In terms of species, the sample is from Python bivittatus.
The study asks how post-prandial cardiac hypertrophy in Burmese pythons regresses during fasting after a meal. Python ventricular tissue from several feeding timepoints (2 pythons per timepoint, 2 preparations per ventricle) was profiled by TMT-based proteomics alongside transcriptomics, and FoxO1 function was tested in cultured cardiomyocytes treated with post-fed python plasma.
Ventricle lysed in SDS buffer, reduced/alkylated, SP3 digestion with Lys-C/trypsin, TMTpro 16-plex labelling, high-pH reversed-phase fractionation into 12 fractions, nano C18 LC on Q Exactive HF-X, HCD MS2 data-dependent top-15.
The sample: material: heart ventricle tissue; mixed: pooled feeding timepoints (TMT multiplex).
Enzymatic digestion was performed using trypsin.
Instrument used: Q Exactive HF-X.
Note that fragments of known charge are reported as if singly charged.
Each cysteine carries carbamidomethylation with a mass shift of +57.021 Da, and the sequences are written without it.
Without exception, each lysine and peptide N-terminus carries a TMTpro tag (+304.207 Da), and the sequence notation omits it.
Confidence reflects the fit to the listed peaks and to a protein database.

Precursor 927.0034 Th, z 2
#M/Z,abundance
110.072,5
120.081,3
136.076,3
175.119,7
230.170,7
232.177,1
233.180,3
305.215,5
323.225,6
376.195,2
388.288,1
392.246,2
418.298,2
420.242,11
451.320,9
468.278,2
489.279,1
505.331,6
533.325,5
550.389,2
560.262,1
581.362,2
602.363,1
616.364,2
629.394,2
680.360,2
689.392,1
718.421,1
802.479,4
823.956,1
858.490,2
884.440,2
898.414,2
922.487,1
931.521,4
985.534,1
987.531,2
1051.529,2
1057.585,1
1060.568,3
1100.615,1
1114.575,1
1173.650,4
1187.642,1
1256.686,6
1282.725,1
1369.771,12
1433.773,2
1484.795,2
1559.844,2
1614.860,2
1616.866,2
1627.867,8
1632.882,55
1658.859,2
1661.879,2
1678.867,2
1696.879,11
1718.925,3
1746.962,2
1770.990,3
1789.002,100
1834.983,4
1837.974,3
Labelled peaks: [(175.119, "y1 +R"), (376.195, "y3 +SN"), (489.279, "y4 +L"), (602.363, "y5 +L"), (689.392, "y6 +S"), (802.479, "y7 +L"), (931.521, "y8 +E"), (1060.568, "y9 +E"), (1173.650, "y10 +L"), (1433.773, "y12 +IM[Oxidation]"), (420.242, "b1 +D"), (533.325, "b2 +I"), (680.360, "b3 +M[Oxidation]"), (922.487, "b5 +LE"), (1051.529, "b6 +E"), (1256.686, "y11-CH4SO"), (1369.771, "y12-CH4SO"), (616.364, "b3-CH4SO"), (858.490, "b5-CH4SO"), (987.531, "b6-CH4SO"), (1100.615, "b7-CH4SO"), (1187.642, "b8-CH4SO"), (392.246, "a1"), (505.331, "a2"), (305.215, "tag ion")]
Plausible peptides:
1. DIM[Oxidation]LEELSLLSNR | 0.99
PTMs: oxidation on M3
Molecular formula: C73[13C]7H138N18[15N]2O27S
Calculated monoisotopic mass: 1851.9937 Da
Bond coverage: 11 of 12
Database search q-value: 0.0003
Protein match: Myozenin-2 (MYOZ2, A0A9F2R268)
Location: 41-53
Taxon: Python bivittatus
Precursor neutral mass: 1851.992 Da